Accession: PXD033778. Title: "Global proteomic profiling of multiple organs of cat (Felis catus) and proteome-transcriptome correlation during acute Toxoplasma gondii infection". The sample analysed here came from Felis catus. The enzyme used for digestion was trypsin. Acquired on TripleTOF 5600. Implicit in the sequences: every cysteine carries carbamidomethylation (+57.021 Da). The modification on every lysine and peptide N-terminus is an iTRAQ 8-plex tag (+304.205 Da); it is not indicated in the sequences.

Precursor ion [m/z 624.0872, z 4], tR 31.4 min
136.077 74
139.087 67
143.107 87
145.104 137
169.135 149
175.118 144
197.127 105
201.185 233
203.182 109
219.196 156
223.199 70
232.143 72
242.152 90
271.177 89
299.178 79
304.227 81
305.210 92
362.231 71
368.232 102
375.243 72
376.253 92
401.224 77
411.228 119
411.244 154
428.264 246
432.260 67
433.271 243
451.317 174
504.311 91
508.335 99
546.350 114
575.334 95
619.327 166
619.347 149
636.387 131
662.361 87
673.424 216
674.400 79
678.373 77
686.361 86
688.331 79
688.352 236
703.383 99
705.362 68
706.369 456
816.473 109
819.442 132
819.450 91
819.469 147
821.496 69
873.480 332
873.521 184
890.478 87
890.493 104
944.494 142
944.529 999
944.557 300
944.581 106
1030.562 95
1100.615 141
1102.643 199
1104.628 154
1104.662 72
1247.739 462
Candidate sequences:
1. GAADSLAAAAGPTELGAEGAGK, probability 0.90
Modifications: only the fixed ones | Calculated monoisotopic mass: 2492.3332 Da | Precursor error: -5.4 ppm | Matched intensity: 21% | Bond coverage: 10 of 21 | From protein: Interferon regulatory factor 2 binding protein 2 (IRF2BP2, A0ABI7YK98) | Protein's organism: Felis catus | Stretches of unproven order: A8-E18, G19-A20
Assignments:
136.077 74 ?
139.087 67 ?
143.107 87 ?
145.104 137 ?
169.135 149 ?
175.118 144 ?
197.127 105 ?
201.185 233 ?
203.182 109 ?
219.196 156 ?
223.199 70 ?
232.143 72 ?
242.152 90 ?
271.177 89 ?
299.178 79 ?
304.227 81 ?
305.210 92 intact tag
362.231 71 b(1)
368.232 102 ?
375.243 72 ?
376.253 92 ?
401.224 77 ?
411.228 119 ?
411.244 154 ?
428.264 246 ?
432.260 67 ?
433.271 243 b(2)
451.317 174 y(1)
504.311 91 b(3)
508.335 99 y(2)
546.350 114 ?
575.334 95 ?
619.327 166 b(4)
619.347 149 ?
636.387 131 y(4)
662.361 87 ?
673.424 216 ?
674.400 79 ?
678.373 77 a(5)
686.361 86 ?
688.331 79 ?
688.352 236 b(5)-H2O
703.383 99 ?
705.362 68 ?
706.369 456 b(5)
816.473 109 ?
819.442 132 ?
819.450 91 b(6)
819.469 147 ?
821.496 69 ?
873.480 332 ?
873.521 184 ?
890.478 87 ?
890.493 104 b(7)
944.494 142 ?
944.529 999 ?
944.557 300 ?
944.581 106 ?
1030.562 95 ?
1100.615 141 ?
1102.643 199 ?
1104.628 154 ?
1104.662 72 ?
1247.739 462 ?